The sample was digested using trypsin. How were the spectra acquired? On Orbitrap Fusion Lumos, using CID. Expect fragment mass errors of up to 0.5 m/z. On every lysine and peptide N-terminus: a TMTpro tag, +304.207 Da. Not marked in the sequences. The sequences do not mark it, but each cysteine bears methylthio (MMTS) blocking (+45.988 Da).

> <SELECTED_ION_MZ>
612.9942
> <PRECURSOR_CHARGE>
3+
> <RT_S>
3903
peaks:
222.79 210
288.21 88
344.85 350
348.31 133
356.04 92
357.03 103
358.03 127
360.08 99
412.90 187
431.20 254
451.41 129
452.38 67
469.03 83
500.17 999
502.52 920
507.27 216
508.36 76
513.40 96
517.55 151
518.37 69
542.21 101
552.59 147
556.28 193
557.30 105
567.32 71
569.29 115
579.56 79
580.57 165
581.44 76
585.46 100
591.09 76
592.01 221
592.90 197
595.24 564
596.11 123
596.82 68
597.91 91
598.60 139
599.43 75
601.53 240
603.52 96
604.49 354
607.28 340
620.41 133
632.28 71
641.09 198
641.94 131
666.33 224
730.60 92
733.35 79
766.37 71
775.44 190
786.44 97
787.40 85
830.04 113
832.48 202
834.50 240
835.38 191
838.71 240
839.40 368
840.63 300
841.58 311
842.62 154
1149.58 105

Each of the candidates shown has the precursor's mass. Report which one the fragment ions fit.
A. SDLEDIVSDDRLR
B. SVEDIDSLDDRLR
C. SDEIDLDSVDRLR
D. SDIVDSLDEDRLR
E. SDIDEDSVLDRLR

Choose D, SDIVDSLDEDRLR. Per candidate, the matched b and y ions number 7 for A, 5 for B, 7 for C, 10 for D and 6 for E.

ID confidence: 95%
Matched peaks: y8^2 at 502.52; y5^2 at 344.85; parent-H2O^3 at 607.28; b5 at 834.50; y11^2 at 666.33; b2 at 507.27; y3^2 at 222.79; b11^2 at 775.44; b3 at 620.41; b8 at 1149.58; y4-NH3 at 542.21; y2 at 288.21; b2 M+1 at 508.36; b11-H2O^2 at 766.37